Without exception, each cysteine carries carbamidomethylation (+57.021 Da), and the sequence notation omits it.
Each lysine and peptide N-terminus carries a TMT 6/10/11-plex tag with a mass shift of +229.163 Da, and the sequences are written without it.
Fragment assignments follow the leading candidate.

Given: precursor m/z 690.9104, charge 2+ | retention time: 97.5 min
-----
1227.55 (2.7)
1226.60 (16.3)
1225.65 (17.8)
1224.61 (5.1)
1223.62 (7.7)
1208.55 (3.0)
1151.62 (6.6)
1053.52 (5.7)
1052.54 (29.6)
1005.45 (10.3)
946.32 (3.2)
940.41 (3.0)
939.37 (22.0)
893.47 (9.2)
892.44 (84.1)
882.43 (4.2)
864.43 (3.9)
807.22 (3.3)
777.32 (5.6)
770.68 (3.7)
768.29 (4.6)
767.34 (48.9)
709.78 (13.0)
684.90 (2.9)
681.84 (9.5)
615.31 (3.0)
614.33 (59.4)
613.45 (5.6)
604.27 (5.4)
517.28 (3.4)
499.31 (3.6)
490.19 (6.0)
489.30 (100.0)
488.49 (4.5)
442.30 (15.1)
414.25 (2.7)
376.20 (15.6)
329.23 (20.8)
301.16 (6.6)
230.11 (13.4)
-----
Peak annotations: 376.20 [y1]; 489.30 [y2]; 604.27 [y3]; 767.34 [y4]; 882.43 [y5]; 939.37 [y6]; 1052.54 [y7]; 329.23 [b1]; 442.30 [b2]; 499.31 [b3]; 614.33 [b4]; 777.32 [b5]; 892.44 [b6]; 1005.45 [b7]; 301.16 [a1]; 414.25 [a2]; 681.84 [parent-H2O++]; 490.19 [y2 isotope]; 615.31 [b4 isotope]; 768.29 [y4 isotope]; 893.47 [b6 isotope]; 940.41 [y6 isotope]; 1053.52 [y7 isotope]
ID: VLGDYDIK 99%
Modified residues: only the fixed ones
Theoretical neutral mass: 1379.8066 Da
Share of listed intensity explained: 80%
Bonds covered: 7 of 7
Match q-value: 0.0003
Species: Homo sapiens
Order not shown by the fragments: none

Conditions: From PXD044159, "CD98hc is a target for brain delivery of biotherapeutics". Taxonomy: Homo sapiens. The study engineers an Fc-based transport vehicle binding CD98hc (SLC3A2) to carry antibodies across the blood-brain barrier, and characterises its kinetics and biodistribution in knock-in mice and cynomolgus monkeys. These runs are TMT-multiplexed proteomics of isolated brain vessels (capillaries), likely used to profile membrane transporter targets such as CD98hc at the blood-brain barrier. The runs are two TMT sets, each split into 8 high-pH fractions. Protease used: trypsin. Setup: Orbitrap Fusion, CID. Fragment masses are of low resolution, good to about 0.5 m/z.